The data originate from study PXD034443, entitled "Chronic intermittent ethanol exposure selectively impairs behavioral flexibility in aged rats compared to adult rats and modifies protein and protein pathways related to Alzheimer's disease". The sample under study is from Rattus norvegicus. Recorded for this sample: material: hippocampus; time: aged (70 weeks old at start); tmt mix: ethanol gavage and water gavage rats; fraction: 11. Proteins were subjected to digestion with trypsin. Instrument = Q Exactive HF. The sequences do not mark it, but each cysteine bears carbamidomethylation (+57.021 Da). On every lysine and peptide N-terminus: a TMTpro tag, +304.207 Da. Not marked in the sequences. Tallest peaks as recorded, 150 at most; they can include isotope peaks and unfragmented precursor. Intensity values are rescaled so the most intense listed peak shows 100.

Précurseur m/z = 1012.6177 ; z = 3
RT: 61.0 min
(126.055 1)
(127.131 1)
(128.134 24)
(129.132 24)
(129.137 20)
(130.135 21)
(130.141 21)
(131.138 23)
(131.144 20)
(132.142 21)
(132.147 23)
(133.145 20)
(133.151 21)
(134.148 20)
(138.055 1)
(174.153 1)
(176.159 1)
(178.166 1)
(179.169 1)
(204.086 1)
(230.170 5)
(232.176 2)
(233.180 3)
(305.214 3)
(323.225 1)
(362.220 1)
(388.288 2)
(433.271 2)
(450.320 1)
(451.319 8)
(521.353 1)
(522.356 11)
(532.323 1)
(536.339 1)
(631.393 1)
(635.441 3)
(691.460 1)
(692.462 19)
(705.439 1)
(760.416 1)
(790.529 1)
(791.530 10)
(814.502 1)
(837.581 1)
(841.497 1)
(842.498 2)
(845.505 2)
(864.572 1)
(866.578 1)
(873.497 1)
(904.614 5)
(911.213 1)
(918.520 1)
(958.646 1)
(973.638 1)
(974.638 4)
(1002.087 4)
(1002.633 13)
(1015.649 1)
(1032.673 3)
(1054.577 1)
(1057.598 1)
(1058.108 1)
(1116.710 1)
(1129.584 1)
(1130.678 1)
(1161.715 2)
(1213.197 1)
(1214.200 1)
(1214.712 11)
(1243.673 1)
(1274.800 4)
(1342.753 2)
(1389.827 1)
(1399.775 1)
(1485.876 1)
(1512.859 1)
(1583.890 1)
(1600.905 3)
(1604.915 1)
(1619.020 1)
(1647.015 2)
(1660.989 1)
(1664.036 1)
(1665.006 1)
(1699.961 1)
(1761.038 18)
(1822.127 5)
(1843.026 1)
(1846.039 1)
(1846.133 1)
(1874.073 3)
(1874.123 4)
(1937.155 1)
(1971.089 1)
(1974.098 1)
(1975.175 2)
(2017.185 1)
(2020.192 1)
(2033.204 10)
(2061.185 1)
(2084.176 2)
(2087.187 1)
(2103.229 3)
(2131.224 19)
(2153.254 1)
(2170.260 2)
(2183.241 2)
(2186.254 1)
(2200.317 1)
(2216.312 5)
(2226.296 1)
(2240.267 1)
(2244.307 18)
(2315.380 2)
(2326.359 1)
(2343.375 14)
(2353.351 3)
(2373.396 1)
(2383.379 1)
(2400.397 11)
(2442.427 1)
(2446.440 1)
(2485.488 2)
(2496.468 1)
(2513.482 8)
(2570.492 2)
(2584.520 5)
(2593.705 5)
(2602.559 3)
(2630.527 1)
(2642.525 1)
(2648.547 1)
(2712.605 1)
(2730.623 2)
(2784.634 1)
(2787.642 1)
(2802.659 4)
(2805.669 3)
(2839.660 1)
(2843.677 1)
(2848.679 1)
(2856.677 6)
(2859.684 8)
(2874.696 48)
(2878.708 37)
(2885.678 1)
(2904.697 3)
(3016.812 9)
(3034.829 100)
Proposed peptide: QKHPDKDLEQLVGIAK
Probability correct: 99%
Other contenders: nothing close
Modified residues: only the fixed ones
Calculated mass: 3034.8285 Da
Precursor error: +0.9 ppm
Neutral mass: 3034.831 Da
Stretches of unproven order: K2-H3
Labelled peaks: 127.131 -> tag reporter, 128.134 -> tag reporter, 129.132 -> tag reporter, 129.137 -> tag reporter, 130.135 -> tag reporter, 130.141 -> tag reporter, 131.138 -> tag reporter, 131.144 -> tag reporter, 132.142 -> tag reporter, 132.147 -> tag reporter, 133.145 -> tag reporter, 133.151 -> tag reporter, 134.148 -> tag reporter, 305.214 -> whole tag, 433.271 -> b1, 451.319 -> y1, 522.356 -> y2, 635.441 -> y3, 692.462 -> y4, 760.416 -> int. PDKD, 791.530 -> y5, 837.581 -> a2, 873.497 -> int. PDKDL, 904.614 -> y6, 974.638 -> a3, 1002.633 -> b3, 1015.649 -> y7-17, 1032.673 -> y7, 1161.715 -> y8, 1214.712 -> b5, 1274.800 -> y9, 1389.827 -> y10, 1619.020 -> a6, 1647.015 -> b6, 1822.127 -> y11, 1937.155 -> y12, 2017.185 -> y13-17, 2153.254 -> y14-18, 2326.359 -> b12-18, 2383.379 -> b13-18, 2496.468 -> b14-18